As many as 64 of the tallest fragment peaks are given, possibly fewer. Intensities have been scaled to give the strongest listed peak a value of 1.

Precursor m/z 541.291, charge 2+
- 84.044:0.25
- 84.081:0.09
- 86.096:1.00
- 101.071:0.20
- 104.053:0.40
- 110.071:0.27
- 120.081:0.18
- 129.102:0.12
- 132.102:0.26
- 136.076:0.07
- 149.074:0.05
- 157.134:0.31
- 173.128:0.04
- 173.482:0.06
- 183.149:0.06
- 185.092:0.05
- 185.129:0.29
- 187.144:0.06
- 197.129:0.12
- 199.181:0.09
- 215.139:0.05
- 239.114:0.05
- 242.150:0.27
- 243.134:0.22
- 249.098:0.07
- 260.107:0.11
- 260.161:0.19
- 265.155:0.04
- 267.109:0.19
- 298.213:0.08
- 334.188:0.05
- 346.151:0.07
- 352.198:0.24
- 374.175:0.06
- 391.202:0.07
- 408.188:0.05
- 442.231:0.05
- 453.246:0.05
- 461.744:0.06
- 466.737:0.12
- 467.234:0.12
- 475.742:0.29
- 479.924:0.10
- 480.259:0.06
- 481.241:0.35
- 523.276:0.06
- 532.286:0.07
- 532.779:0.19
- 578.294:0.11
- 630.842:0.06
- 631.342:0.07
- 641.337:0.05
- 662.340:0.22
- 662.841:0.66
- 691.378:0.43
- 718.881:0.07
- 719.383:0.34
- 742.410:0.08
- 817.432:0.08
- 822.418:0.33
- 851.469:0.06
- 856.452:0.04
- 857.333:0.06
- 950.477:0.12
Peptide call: TLHEPIMQL
Probability correct: 99%
Other candidates: none found
PTMs: none
Theoretical neutral mass: 1080.5638 Da
Cleavages seen: 7 of 8
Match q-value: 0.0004
Residues the ladder does not order: T1-L2
Peak annotations: 84.044 -> Imm-E-H2O | 86.096 -> Imm-L/I | 101.071 -> Imm-Q | 104.053 -> Imm-M | 110.071 -> Imm-H | 132.102 -> y_1 | 187.144 -> a_2 | 197.129 -> b_2-H2O | 215.139 -> b_2 | 239.114 -> int HE-CO | 242.150 -> y_2-H2O | 243.134 -> y_2-NH3 | 249.098 -> int HE-H2O | 260.107 -> int MQ | 260.161 -> y_2 | 267.109 -> int HE | 334.188 -> b_3-H2O | 352.198 -> b_3 | 374.175 -> y_3-NH3 | 391.202 -> y_3 | 453.246 -> a_4 | 466.737 -> b_8-H2O++ | 467.234 -> b_8-NH3++ | 475.742 -> b_8++ | 481.241 -> b_4 | 532.286 -> precursor-H2O++ | 532.779 -> precursor-NH3++ | 578.294 -> b_5 | 691.378 -> b_6 | 822.418 -> b_7 | 950.477 -> b_8

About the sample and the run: The sample under study is from Homo sapiens. Protease treatment was omitted before the peptides were measured. Acquisition details: instrument Orbitrap Fusion, fragmentation HCD.